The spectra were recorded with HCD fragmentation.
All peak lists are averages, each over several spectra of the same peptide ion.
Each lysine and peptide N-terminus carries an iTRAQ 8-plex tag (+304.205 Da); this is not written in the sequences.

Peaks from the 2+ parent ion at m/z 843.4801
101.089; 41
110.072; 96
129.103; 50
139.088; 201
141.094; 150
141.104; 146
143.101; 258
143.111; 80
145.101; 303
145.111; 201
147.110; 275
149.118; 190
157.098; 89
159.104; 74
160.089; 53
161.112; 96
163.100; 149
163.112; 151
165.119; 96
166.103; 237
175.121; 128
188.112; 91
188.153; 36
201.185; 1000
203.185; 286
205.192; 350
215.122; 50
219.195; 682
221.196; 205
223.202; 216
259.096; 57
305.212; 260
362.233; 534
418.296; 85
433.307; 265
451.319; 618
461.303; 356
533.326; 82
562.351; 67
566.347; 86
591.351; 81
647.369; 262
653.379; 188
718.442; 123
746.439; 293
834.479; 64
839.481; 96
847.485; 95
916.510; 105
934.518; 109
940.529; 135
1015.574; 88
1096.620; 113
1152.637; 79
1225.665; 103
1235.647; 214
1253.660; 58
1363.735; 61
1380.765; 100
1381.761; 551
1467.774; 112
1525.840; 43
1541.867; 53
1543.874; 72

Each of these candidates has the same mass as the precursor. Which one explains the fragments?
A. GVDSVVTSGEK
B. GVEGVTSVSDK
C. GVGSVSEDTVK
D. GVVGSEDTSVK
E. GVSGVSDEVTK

Option B.

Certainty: 0.99
Interpreted peaks: 305.212 [tag ion] | 362.233 [b1] | 433.307 [a2] | 451.319 [y1] | 461.303 [b2] | 562.351 [a3] | 566.347 [y2] | 647.369 [b4] | 653.379 [y3] | 718.442 [a5] | 746.439 [b5] | 834.479 [precursor-H2O^2] | 839.481 [y5] | 847.485 [b6] | 916.510 [b7-H2O] | 934.518 [b7] | 940.529 [y6] | 1015.574 [b8-H2O] | 1096.620 [y8] | 1225.665 [y9] | 1235.647 [b10]